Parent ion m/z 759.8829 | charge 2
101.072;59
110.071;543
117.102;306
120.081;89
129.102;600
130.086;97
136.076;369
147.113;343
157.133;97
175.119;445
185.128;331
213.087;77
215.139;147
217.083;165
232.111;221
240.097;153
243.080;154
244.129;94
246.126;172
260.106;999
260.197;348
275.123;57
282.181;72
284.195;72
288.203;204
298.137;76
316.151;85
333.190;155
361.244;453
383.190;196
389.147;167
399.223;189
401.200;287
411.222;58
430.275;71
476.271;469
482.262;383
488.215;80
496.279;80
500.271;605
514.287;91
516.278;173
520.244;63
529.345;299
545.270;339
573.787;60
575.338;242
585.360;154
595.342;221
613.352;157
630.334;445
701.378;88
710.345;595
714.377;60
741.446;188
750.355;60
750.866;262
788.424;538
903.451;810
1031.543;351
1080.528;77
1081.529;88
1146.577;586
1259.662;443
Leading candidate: VC(+57.02)IDKDSGDVAALR
Certainty: 99%
Modified residues: carbamidomethylation on C2 | Chemical formula: C62H107N19O23S | Error: +0.3 ppm | Bonds covered: 10 of 13 | Source protein: Signal transducer and activator of transcription 3 (STAT3, P40763) | Protein's organism: Homo sapiens
Peak labels:
| m/z | ion |
|---|---|
| 175.119 | y1 +R |
| 288.203 | y2 +L |
| 430.275 | y4 +AA |
| 529.345 | y5 +V |
| 788.424 | y8 +SGD |
| 903.451 | y9 +D |
| 1031.543 | y10 +K |
| 516.278 | y10++ |
| 1146.577 | y11 +D |
| 573.787 | y11++ |
| 1259.662 | y12 +I |
| 630.334 | y12++ |
| 710.345 | y13++ +C(+57.02) |
| 260.106 | b2 +VC(+57.02) |
| 488.215 | b4 +ID |
| 232.111 | a2 |
| 750.866 | prec-H2O++ |
| 157.133 | internal-AL-CO |
| 185.128 | internal-AL |
| 244.129 | internal-DK |
| 389.147 | internal-C(+57.02)ID |

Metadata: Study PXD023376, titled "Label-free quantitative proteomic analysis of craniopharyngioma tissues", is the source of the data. In terms of species, the sample is from Homo sapiens. Experimental condition: material: tumor tissue; clinical group: adamantinomatous craniopharyngioma. Proteolysis: trypsin. MS2 spectra: HCD, acquired on Q Exactive Plus.